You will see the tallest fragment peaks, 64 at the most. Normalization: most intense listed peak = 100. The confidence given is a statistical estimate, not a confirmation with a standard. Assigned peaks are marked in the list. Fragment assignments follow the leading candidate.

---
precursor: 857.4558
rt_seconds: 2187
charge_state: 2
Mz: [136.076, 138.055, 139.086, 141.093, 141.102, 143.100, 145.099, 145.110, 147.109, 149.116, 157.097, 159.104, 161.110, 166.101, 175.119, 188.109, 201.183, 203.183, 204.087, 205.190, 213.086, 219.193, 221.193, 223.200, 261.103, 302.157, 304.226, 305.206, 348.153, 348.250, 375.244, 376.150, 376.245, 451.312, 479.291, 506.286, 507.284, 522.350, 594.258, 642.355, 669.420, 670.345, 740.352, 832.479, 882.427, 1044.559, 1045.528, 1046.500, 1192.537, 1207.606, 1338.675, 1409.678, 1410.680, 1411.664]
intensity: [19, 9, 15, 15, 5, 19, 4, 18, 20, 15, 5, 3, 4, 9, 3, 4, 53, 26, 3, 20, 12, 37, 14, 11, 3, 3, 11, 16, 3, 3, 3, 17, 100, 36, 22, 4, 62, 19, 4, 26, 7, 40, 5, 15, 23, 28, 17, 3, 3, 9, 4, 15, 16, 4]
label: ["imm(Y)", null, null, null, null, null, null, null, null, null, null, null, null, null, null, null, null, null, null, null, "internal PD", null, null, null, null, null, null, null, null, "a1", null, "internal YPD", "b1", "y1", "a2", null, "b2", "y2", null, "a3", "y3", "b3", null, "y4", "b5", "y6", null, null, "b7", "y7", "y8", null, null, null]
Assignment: [iTRAQ8plex]-AMYPDYFAK[iTRAQ8plex], firm
Precursor error: -5.1 ppm | Backbone bonds with an ion: 7 of 8 | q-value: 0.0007 | Order taken from the database: P4-D5

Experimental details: Enzyme: trypsin. Spectra from Q Exactive.